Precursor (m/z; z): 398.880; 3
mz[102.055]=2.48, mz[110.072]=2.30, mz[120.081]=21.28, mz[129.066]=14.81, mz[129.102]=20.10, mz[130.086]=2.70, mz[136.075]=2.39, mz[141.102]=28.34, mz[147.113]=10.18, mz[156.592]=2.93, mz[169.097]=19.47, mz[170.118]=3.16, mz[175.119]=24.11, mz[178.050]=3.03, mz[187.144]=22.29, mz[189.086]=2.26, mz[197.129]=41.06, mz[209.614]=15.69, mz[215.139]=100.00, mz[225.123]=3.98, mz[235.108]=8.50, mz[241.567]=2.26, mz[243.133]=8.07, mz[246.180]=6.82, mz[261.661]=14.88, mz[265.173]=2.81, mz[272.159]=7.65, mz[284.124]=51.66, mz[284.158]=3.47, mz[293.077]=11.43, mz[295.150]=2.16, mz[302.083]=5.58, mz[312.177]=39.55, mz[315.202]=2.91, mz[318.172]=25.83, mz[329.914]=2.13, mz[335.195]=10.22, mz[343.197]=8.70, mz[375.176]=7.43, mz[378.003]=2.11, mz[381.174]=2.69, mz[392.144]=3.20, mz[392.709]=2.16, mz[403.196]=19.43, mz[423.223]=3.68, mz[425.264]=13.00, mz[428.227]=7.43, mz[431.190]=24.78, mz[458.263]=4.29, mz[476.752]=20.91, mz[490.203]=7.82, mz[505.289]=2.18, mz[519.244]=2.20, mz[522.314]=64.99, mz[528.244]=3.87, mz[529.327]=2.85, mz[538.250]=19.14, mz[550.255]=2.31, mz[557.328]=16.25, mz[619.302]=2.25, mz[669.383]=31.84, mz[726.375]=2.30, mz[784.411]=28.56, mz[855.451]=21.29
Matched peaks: 102.055 a(1), 110.072 imm H, 120.081 imm F, 141.102 int. PA-CO, 156.592 y(2) 2+, 169.097 int. PA, 175.119 y(1), 215.139 a(2), 225.123 b(2)-H2O, 243.133 b(2), 261.661 y(4) 2+, 284.124 int. PAD, 295.150 y(2)-NH3, 312.177 y(2), 318.172 y(8) 3+, 335.195 y(5) 2+, 392.709 y(6) 2+, 425.264 y(3), 428.227 y(7) 2+, 431.190 int. PADF, 476.752 y(8) 2+, 505.289 y(4)-NH3, 522.314 y(4), 528.244 int. PADFP, 669.383 y(5), 784.411 y(6), 855.451 y(7)
Match: EIPADFPIHR (secure, 99%)
Chemical formula: C55H83N15O15
Bond coverage: 8 of 9
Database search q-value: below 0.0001
Source protein: Aldo/keto reductase (BSQ49_00980, A0A3Q8CL37)
Protein positions: 237-246
Species: Liquorilactobacillus hordei
Observed mass: 1193.618 Da

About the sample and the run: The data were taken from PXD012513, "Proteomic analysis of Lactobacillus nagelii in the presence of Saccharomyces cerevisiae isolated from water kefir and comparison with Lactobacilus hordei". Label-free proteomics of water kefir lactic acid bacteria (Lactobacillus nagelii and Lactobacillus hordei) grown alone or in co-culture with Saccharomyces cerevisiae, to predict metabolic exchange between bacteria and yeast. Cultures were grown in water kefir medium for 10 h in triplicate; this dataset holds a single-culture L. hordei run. Experimental condition: organism: Liquorilactobacillus hordei; strain: TMW 1.1822; material: whole culture cells; treatment: none (single culture); time: 10 hour; medium: water kefir medium. Digestion of the proteins employed trypsin. Spectra from Q Exactive HF, fragmentation method HCD.